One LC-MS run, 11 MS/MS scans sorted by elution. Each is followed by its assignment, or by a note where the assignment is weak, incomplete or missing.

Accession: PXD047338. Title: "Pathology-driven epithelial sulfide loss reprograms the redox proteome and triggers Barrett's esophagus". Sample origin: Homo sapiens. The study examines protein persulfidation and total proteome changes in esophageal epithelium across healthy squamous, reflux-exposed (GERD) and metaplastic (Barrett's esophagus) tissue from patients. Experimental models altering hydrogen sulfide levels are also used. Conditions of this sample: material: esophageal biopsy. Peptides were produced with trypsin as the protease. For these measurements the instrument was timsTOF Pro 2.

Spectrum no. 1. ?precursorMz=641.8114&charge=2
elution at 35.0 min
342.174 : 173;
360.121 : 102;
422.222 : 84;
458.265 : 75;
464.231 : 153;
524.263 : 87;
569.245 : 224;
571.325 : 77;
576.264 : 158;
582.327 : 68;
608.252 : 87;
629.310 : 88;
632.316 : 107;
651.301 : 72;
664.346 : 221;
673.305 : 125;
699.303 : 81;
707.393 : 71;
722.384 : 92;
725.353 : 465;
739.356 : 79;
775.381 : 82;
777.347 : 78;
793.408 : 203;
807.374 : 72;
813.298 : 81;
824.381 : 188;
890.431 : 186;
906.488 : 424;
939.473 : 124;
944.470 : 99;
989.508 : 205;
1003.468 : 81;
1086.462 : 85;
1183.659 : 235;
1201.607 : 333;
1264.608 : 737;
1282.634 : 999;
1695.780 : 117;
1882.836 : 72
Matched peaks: 906.488 is y8 | 664.346 is y6 | 793.408 is y7 | 464.231 is y4 | 360.121 is b3-NH3 | 775.381 is y7-H2O
Putative peptide: QTM[+15.9949]LESLSTEK (fairly high, 90%)
Theoretical neutral mass: 1281.6122 Da | Bond coverage: 4 of 10 | Protein's organism: Homo sapiens | Measured neutral mass: 1281.608 Da

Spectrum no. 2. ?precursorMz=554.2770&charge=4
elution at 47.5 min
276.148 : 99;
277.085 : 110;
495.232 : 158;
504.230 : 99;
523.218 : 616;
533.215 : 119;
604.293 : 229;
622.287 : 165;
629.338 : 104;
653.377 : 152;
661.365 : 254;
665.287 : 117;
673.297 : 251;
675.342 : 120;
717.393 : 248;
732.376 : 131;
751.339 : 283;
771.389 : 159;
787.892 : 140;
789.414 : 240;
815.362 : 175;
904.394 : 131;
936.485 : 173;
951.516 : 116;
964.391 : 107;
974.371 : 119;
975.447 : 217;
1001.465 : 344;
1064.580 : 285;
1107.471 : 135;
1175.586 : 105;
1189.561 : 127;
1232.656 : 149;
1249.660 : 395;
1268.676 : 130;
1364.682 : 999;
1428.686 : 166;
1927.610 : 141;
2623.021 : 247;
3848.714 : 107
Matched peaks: 1364.682 is y13 | 523.218 is b4 | 1249.660 is y12 | 1064.580 is y10 | 751.339 is b6 | 661.365 is y7 | 789.414 is y8 | 936.485 is y9 | 622.287 is b5 | 787.892 is y15-H2O^2 | 732.376 is y14^2 | 277.085 is internal M[+15.9949]E
Putative peptide: FVM[+15.9949]EVEVDGQKFQGAGSNKK (fairly high, 90%)
Theoretical neutral mass: 2213.0787 Da | Bond coverage: 9 of 19 | Protein's organism: Homo sapiens | Measured neutral mass: 2213.079 Da

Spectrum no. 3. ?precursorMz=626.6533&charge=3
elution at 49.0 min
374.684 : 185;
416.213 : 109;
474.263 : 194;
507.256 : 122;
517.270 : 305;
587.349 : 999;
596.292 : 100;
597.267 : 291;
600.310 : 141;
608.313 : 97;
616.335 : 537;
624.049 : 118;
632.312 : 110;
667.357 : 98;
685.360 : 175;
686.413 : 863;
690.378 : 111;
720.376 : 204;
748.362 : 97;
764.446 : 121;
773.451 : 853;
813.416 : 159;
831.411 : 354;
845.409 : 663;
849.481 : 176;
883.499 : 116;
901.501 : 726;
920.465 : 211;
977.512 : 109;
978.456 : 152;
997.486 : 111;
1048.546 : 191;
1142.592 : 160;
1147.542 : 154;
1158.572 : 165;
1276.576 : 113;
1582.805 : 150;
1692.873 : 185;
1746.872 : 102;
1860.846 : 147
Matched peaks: 845.409 is y7 | 831.411 is b8-H2O | 517.270 is b10^2 | 920.465 is b9 | 720.376 is b7 | 374.684 is y6^2 | 1158.572 is y10 | 416.213 is b8-H2O^2 | 608.313 is y11^2 | 748.362 is y6
Putative peptide: ALQNHVGEALPPEM[+15.9949]VTR (fairly high, 90%)
Theoretical neutral mass: 1876.9465 Da | Bond coverage: 5 of 16 | Protein's organism: Homo sapiens | Measured neutral mass: 1876.938 Da
Another precursor seems to contribute: KTESAVSQM[+15.9949]QSVIELGR (3+), giving 474.263 is y4 | 587.349 is y5 | 686.413 is y6 | 773.451 is y7 | 901.501 is y8 | 978.456 is b9 | 1048.546 is y9

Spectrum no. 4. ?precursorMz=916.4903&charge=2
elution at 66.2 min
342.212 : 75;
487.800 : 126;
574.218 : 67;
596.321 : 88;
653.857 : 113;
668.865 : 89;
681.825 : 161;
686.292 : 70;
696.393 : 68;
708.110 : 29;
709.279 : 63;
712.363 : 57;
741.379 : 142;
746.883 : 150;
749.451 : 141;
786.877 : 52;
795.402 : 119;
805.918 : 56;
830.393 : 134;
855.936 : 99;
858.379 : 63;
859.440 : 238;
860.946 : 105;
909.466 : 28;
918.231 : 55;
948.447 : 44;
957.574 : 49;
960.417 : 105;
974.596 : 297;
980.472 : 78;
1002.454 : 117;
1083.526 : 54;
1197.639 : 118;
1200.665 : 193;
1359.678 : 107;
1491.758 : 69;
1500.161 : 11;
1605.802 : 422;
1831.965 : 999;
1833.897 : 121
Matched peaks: 1831.965 is p | 1605.802 is y14 | 974.596 is y8 | 1200.665 is y10-H2O | 749.451 is y6 | 487.800 is y8^2 | 1359.678 is b12 | 342.212 is y3-H2O | 1491.758 is y13 | 858.379 is b8 | 1083.526 is b10 | 957.574 is y8-NH3
Putative peptide: IINADSEDPKYIINVK (fairly high, 90%)
Theoretical neutral mass: 1830.9727 Da | Bond coverage: 5 of 15 | Protein's organism: Homo sapiens | Measured neutral mass: 1830.966 Da

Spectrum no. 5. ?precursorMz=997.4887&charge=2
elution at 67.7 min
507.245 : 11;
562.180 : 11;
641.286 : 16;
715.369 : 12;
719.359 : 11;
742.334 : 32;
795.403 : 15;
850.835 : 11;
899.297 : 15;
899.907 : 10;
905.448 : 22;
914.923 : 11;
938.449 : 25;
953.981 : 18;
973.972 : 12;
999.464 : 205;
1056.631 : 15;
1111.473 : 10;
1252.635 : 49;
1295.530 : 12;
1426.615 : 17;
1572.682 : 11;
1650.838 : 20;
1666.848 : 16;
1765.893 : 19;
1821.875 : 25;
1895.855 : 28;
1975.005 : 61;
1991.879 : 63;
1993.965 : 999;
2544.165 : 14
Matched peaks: 1993.965 is p | 1252.635 is y11 | 742.334 is b9 | 938.449 is b11 | 905.448 is y18^2 | 953.981 is y19^2 | 641.286 is b8
Putative peptide: SPPGSGASTPVGPWDQAVQR (fairly high, 90%)
Theoretical neutral mass: 1992.9654 Da | Bond coverage: 5 of 19 | Protein's organism: Homo sapiens | Measured neutral mass: 1992.963 Da

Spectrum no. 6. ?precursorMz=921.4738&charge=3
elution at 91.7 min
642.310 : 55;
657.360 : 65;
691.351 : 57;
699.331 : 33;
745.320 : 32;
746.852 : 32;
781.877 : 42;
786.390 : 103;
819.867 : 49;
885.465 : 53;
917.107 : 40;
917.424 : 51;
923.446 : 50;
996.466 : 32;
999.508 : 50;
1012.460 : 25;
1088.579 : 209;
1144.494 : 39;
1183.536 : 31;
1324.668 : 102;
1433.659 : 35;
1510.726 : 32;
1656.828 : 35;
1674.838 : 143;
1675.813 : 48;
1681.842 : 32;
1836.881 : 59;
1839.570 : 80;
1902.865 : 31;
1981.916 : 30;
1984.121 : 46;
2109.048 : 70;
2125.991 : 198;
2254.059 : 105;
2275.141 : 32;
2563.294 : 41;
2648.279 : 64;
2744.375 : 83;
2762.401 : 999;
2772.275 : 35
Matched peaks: 2762.401 is p | 1088.579 is y10 | 1674.838 is b17 | 1433.659 is b15 | 1656.828 is b17-H2O
Putative peptide: LSSSSSNDSGNKVGIQLPEVELSVSTK (low, 60%)
Measured neutral mass: 2761.400 Da

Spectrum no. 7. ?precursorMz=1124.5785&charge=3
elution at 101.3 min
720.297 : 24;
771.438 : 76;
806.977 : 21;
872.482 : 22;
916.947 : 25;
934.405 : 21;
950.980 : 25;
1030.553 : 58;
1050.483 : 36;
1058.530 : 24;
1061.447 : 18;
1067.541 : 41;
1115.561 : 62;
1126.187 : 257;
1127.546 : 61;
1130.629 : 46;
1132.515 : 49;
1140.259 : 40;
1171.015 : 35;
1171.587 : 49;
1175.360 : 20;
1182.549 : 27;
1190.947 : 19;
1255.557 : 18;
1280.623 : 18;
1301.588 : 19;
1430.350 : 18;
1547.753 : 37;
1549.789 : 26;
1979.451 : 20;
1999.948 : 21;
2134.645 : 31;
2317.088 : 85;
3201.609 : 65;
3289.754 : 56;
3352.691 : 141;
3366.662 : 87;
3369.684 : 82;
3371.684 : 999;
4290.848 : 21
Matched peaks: 1030.553 is y9 | 1171.587 is b20^2 | 950.980 is b16^2 | 1301.588 is b11-NH3
Putative peptide: QM[+15.9949]NQTLQDKTNQIDLLQAEISENQAIIQK (low, 60%)
Measured neutral mass: 3370.714 Da

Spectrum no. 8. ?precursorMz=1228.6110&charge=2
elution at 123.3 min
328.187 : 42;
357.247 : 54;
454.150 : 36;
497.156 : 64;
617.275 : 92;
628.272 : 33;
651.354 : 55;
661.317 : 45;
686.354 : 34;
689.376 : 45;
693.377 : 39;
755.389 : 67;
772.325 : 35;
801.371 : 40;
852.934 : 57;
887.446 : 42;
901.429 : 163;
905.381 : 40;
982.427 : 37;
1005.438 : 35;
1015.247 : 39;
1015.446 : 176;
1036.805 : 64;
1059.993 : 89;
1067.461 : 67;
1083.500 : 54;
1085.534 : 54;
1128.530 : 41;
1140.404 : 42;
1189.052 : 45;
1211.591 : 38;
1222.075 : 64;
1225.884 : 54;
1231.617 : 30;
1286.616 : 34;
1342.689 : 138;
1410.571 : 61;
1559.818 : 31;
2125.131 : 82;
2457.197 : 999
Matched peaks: 1015.446 is y9 | 617.275 is y5 | 1128.530 is y10 | 1211.591 is b11-H2O | 772.325 is b7-NH3
Putative peptide: LNNNGFEDIVIVIDPSVPEDEK (low, 60%)
Measured neutral mass: 2455.207 Da

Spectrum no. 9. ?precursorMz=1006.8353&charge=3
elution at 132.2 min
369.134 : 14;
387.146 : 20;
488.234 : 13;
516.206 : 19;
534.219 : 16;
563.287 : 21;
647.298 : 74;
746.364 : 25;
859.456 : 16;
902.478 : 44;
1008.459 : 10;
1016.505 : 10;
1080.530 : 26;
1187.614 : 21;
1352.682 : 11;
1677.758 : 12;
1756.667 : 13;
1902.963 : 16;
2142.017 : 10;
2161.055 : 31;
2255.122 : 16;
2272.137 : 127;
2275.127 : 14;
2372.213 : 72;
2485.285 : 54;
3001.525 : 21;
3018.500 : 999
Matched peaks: 3018.500 is p | 647.298 is b6 | 2372.213 is y21 | 2485.285 is y22 | 902.478 is y8 | 1080.530 is y19^2 | 746.364 is b7 | 563.287 is y5 | 387.146 is b4 | 516.206 is b5-H2O | 1902.963 is y17 | 859.456 is b8 | 2255.122 is y20-H2O | 534.219 is b5 | 369.134 is b4-H2O | 2142.017 is y19-H2O | 1016.505 is y18^2
Putative peptide: [-17.0265]-QSTSFLVLQEILESEEKGDPNKPSGFR (fairly high, 90%)
Theoretical neutral mass: 3017.4982 Da | Bond coverage: 9 of 26 | Protein's organism: Homo sapiens | Measured neutral mass: 3017.484 Da

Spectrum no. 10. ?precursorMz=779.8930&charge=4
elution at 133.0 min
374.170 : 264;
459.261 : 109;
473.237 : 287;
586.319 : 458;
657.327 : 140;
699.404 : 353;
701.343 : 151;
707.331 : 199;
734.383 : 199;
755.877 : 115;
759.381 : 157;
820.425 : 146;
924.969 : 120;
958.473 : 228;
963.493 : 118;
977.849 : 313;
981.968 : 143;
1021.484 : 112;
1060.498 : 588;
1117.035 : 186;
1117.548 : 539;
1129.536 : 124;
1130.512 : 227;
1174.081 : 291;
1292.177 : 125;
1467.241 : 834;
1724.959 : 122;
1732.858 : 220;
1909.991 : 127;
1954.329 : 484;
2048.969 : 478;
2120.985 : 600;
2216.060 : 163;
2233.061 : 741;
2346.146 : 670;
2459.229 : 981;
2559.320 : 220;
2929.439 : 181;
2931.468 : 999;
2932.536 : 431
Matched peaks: 2931.468 is y26 | 2459.229 is y22 | 2233.061 is y20 | 2346.146 is y21 | 1060.498 is y19^2 | 2048.969 is y18 | 586.319 is internal PFEVL | 699.404 is internal PFEVLI | 977.849 is y26^3 | 473.237 is internal PFEV | 374.170 is internal PFE | 958.473 is y7 | 1130.512 is y9 | 707.331 is y19^3 | 1117.035 is y20^2 | 2216.060 is y20-NH3 | 759.381 is y5 | 820.425 is y22^3 | 755.877 is y13-NH3^2
Putative peptide: GQPFEVLIIASDDGFKAVVGDAQYHHFR (fairly high, 90%)
Theoretical neutral mass: 3115.5516 Da | Bond coverage: 9 of 27 | Protein's organism: Homo sapiens | Measured neutral mass: 3115.543 Da

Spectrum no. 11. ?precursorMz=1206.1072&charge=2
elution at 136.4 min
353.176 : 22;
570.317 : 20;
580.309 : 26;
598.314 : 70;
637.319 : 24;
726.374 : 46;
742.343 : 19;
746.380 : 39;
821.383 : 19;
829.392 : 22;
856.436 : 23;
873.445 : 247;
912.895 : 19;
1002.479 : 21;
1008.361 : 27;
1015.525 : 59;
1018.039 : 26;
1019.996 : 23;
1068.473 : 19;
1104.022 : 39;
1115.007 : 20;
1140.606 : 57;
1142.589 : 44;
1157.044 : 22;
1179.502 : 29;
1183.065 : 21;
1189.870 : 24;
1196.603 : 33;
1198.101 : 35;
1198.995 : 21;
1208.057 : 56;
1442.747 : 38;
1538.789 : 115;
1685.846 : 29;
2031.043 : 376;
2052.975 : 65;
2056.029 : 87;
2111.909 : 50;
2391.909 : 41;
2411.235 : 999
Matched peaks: 2411.235 is p | 873.445 is b7 | 1538.789 is y13 | 2056.029 is y17 | 598.314 is b5 | 1140.606 is b10 | 726.374 is b6 | 1142.589 is y9 | 746.380 is y6 | 1685.846 is y14 | 580.309 is b5-H2O | 1019.996 is y17-NH3^2 | 570.317 is a5
Putative peptide: NQLIEQFPGIEPWLNQIM[+15.9949]PK (fairly high, 90%)
Theoretical neutral mass: 2410.2355 Da | Bond coverage: 7 of 19 | Protein's organism: Homo sapiens | Measured neutral mass: 2410.200 Da